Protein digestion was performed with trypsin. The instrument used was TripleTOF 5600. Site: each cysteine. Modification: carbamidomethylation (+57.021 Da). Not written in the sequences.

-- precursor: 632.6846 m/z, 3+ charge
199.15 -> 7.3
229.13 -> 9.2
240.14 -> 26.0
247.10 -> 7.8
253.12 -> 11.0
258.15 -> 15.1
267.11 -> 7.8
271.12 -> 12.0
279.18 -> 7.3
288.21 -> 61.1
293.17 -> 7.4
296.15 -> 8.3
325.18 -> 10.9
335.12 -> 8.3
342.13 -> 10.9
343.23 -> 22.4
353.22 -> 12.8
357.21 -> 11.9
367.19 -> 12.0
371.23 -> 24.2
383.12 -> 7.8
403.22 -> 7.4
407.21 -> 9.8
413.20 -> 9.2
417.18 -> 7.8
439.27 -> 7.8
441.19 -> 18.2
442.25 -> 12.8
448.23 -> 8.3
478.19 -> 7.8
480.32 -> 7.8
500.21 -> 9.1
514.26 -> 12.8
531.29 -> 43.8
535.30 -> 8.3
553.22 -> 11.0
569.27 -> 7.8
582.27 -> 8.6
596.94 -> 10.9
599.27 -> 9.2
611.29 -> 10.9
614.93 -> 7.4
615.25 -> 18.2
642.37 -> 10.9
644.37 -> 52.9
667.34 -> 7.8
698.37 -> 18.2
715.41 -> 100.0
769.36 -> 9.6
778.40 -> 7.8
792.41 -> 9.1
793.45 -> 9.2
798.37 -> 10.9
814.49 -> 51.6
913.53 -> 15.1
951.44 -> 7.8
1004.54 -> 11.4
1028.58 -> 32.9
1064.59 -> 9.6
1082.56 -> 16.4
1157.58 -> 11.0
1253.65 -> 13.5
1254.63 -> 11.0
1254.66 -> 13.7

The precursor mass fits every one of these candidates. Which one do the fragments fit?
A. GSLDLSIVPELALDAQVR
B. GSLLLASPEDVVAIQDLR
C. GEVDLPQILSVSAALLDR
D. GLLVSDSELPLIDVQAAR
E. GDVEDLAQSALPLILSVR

Best fit: B
Count of matched b and y ions: 1 for A, 13 for B, 2 for C, 0 for D and 0 for E.

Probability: 0.99
Fragment matches: internal VV (199.15), b3-H2O (240.14), b3 (258.15), y2 (288.21), a4 (343.23), b4-H2O (353.22), b4 (371.23), y3 (403.22), y4-NH3 (514.26), y4 (531.29), b7 (642.37), y5 (644.37), y13-NH3^2+ (698.37), y6 (715.41), y7 (814.49), y8 (913.53), y9 (1028.58), b11 (1082.56), y11 (1254.66)